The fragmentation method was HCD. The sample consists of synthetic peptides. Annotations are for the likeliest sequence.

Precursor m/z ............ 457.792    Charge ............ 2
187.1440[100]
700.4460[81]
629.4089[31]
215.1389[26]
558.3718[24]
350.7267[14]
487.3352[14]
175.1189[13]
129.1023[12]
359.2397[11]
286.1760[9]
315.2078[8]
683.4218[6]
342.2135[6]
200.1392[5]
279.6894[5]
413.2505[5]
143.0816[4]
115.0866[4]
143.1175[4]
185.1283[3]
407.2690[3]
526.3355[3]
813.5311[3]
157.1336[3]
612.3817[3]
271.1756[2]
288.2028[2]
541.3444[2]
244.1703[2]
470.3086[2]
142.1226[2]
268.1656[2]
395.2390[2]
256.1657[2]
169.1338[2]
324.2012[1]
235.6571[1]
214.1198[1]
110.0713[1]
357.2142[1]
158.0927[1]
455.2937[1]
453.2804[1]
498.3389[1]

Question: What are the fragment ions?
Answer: y(1) +R (175.1189) | y(2) +L (288.2028) | y(3) +A (359.2397) | y(4) +K (487.3352) | y(4) 2+ (244.1703) | y(5) +A (558.3718) | y(5) 2+ (279.6894) | y(6) +A (629.4089) | y(6) 2+ (315.2078) | y(7) +A (700.4460) | y(7) 2+ (350.7267) | y(8) +L (813.5311) | y(8) 2+ (407.2690) | b(2) +TL (215.1389) | b(3) +A (286.1760) | b(4) +A (357.2142) | y(1)-NH3 (158.0927) | y(2)-NH3 (271.1756) | y(3)-NH3 (342.2135) | y(4)-NH3 (470.3086) | y(4)-NH3 2+ (235.6571) | y(5)-NH3 (541.3444) | y(6)-NH3 (612.3817) | y(7)-NH3 (683.4218) | b(3)-H2O (268.1656) | a(2) (187.1440) | int(AA-CO) (115.0866) | int(AA) (143.0816) | int(LA-CO) (157.1336) | int(LA) (185.1283) | int(AK) (200.1392) | int(AAA) (214.1198) | int(LAA) (256.1657)

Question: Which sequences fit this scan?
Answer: TLAAAKALR
How sure: firm, 99%

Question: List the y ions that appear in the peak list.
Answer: y1, y2, y3, y4, y5, y6, y7 and y8.

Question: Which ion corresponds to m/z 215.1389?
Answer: Identity of m/z 215.1389: b(2) - the first 2 residues (TL), charge 1+.

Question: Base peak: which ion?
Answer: The ion a(2) accounts for m/z 187.1440: the first 2 residues (TL), charge 1+, minus CO.

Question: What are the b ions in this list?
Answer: b2, b3 and b4.